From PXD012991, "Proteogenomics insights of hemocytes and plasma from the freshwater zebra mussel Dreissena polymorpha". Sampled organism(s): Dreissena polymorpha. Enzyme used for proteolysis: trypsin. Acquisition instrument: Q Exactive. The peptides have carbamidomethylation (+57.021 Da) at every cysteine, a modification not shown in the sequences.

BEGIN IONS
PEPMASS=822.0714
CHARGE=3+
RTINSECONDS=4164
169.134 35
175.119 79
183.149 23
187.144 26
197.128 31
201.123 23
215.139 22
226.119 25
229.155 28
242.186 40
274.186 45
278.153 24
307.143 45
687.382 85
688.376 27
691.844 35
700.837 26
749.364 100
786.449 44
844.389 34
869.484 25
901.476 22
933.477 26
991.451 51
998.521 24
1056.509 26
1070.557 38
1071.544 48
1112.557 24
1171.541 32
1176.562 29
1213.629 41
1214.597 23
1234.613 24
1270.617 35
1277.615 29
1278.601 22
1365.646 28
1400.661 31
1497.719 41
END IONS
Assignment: CSKPLEEFPVTNEM(+15.99)VGNLLDR
Assignment confidence: 90%
Mods: oxidation on M14
Formula: C105H170N28O36S2
Theoretical neutral mass: 2463.1774 Da
Precursor mass error: +6.1 ppm
Protein: Uncharacterized protein (DPMN_109177, A0A9D4QLQ9)
Taxon: Dreissena polymorpha
Precursor neutral mass: 2463.192 Da
Residues whose order the peaks leave open: C1-E7, P9-V10, N12-E13, G16-D20
Matched peaks: y1 +R 175.12, y6 687.38, y7 +V 786.45, y8 +M(+15.99) 933.48, y10 +NE 1176.56, y11 +T 1277.62, b7 844.39, b8 +F 991.45, y8-CH4SO 869.48, y9-CH4SO 998.52, b11-H2O 1270.62